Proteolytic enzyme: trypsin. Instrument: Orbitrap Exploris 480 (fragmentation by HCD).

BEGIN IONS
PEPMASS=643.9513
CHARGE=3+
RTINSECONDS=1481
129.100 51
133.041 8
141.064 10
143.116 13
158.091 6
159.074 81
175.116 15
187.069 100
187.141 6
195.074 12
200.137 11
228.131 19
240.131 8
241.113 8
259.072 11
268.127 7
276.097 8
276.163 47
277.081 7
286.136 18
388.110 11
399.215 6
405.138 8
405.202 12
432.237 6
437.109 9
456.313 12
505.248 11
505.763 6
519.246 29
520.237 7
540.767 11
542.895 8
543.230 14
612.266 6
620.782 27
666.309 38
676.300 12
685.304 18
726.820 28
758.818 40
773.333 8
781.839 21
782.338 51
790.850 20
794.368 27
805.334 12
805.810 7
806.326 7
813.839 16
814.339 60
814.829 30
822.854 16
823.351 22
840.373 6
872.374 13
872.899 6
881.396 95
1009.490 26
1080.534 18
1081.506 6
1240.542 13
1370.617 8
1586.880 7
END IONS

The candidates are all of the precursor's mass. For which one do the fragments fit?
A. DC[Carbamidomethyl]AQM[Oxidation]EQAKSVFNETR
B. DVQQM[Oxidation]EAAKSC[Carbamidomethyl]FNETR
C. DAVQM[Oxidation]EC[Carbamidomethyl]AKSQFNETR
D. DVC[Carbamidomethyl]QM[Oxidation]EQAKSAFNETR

Best fit: C

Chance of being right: 0.99
Marked peaks:
imm(C(cam)): 133.041
y1-17: 158.091
a2: 159.074
y1: 175.116
b2: 187.069
AK internal: 200.137
VQ internal: 228.131
M[Oxidation]E-18 internal: 259.072
b3-18: 268.127
QM[Oxidation] internal: 276.097
y2: 276.163
M[Oxidation]E internal: 277.081
b3: 286.136
QM[Oxidation]E internal: 405.138
y3: 405.202
M[Oxidation]EC[Carbamidomethyl] internal: 437.109
y8(2+): 505.248
y4: 519.246
y9(2+): 540.767
y10-17(2+): 612.266
y10(2+): 620.782
y5: 666.309
y11-18(2+): 676.300
y11(2+): 685.304
y12-64(2+): 726.820
y12(2+): 758.818
y13-64(2+): 790.850
y6: 794.368
y13-18(2+): 813.839
y13-17(2+): 814.339
y13(2+): 822.854
y13(2+) 13C: 823.351
y14(2+): 872.374
y7: 881.396
y8: 1009.490
y9: 1080.534